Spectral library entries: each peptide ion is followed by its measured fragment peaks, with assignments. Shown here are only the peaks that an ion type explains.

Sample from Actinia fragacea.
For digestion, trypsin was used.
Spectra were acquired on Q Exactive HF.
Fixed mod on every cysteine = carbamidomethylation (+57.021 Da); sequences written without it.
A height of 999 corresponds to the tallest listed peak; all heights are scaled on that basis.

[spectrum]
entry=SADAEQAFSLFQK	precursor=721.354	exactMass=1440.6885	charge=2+
101.071:245 Imm-Q; 102.055:285 Imm-E; 120.081:584 Imm-F; 129.102:465 y1-H2O; 130.086:175 y1-NH3; 131.081:427 a2
147.113:408 y1; 159.076:788 b2; 258.145:152 y2-NH3; 274.102:999 b3; 422.239:373 y3; 622.352:277 y5
769.421:453 y6; 840.458:579 y7; 951.486:414 y8-NH3; 968.506:187 y8; 1097.557:292 y9
Est. probability: 99%

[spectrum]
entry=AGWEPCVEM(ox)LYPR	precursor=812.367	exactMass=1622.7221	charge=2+
129.066:63 b2; 136.075:116 Imm-Y; 159.091:999 Imm-W; 175.118:217 y1; 272.170:312 y2; 315.144:477 b3
357.158:69 int. PCV; 373.150:71 int. GWE; 435.233:118 y3; 444.186:242 b4; 486.199:60 int. EPCV; 542.252:70 y8 2+
558.776:181 y9-CH4SO 2+; 590.776:577 y9 2+; 695.351:80 y5; 824.390:166 y6; 923.463:135 y7; 1083.485:141 y8
1116.547:856 y9-CH4SO; 1180.542:906 y9; 1309.588:105 y10
Est. probability: 99%

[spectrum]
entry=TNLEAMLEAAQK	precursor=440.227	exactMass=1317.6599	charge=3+
102.055:358 Imm-E; 104.053:999 Imm-M; 129.102:682 y1-H2O; 130.086:367 y1-NH3; 147.112:382 y1; 200.103:325 int. AQ
215.138:440 int. LE-CO; 216.097:642 b2; 228.133:261 int. NL; 243.133:429 int. LE; 257.160:281 y2-H2O; 258.144:455 y2-NH3
314.169:349 int. LEA; 329.180:460 b3; 346.207:721 y3; 417.243:769 y4; 512.231:322 b5-NH3; 528.273:268 y5-H2O
529.258:964 b5; 546.285:971 y5; 659.366:496 y6
Est. probability: 99%

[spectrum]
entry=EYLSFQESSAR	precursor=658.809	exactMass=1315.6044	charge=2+
101.071:55 Imm-Q; 102.055:64 a1; 120.081:172 Imm-F; 136.075:180 Imm-Y; 173.128:57 int. LS-CO; 175.118:159 y1
183.112:100 int. LS-H2O; 201.123:225 int. LS; 207.112:80 int. SF-CO; 235.107:49 int. SF; 246.155:37 y2; 258.108:49 int. QE
265.117:789 a2; 275.102:139 b2-H2O; 276.134:42 int. FQ; 293.112:414 b2; 333.187:60 y3; 388.185:95 b3-H2O
406.196:32 b3; 412.697:29 y7 2+; 420.219:238 y4; 475.217:88 b4-H2O; 549.261:295 y5; 677.319:484 y6
824.387:457 y7; 893.403:44 y8-H2O; 911.419:999 y8; 1007.483:35 y9-NH3; 1024.503:388 y9
Est. probability: 99%